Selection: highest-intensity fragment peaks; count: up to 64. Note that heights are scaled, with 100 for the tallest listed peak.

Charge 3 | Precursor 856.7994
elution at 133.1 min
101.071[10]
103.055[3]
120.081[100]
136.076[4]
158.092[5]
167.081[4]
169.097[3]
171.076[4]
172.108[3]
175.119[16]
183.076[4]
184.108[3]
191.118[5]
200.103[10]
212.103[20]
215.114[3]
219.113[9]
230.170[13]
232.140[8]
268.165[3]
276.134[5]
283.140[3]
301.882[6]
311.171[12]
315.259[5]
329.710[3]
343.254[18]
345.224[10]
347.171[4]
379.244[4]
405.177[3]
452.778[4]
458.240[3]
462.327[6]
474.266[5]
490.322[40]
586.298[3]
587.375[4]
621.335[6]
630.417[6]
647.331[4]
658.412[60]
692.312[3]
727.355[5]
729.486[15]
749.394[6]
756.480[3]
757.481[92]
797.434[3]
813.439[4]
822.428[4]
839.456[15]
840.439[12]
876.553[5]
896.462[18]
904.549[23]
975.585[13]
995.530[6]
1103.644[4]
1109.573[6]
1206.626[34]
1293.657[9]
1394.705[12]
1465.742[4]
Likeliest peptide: [TMT6plex]-LFPAVFAQATSPNVFQFELGR
How sure: almost certain
Molecular formula: C119[13C]4H183N28[15N]O31
Backbone bonds with an ion: 20 of 20
Protein match: Ryanodine receptor 2 (Ryr2, E9Q401)
Position in protein: 1540-1560
Taxon: Mus musculus
Neutral mass: 2567.376 Da
Stretches of unproven order: none
Fragment assignments: immonium Q = 101.071, immonium F = 120.081, y1-NH3 = 158.092, internal PA = 169.097, internal AQ-CO = 172.108, y1 = 175.119, internal PN-CO = 184.108, internal FA-CO = 191.118, internal AQ = 200.103, internal PN = 212.103, y2-NH3 = 215.114, internal FA = 219.113, cleaved tag = 230.170, y2 = 232.140, internal PAV = 268.165, internal FQ = 276.134, y5^2 = 311.171, a1 = 315.259, b1 = 343.254, y3 = 345.224, internal FAQ = 347.171, internal QFE = 405.177, internal PNVF = 458.240, a2 = 462.327, y4 = 474.266, b2 = 490.322, internal PNVFQ = 586.298, b3 = 587.375, y5 = 621.335, a4 = 630.417, y11^2 = 647.331, b4 = 658.412, a5 = 729.486, y6 = 749.394, b5 = 757.481, a6 = 876.553, y7 = 896.462, b6 = 904.549, b7 = 975.585, y8 = 995.530, b8 = 1103.644, y9 = 1109.573, y10 = 1206.626, y11 = 1293.657, y12 = 1394.705, y13 = 1465.742

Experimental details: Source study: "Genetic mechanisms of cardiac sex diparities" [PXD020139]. Biological source: Mus musculus. Recorded for this sample: material: heart; mixed conditions: sexes and strains or genotypes in one TMT set; fraction: 3. Digestion enzyme: trypsin. Setup: Q Exactive HF, HCD.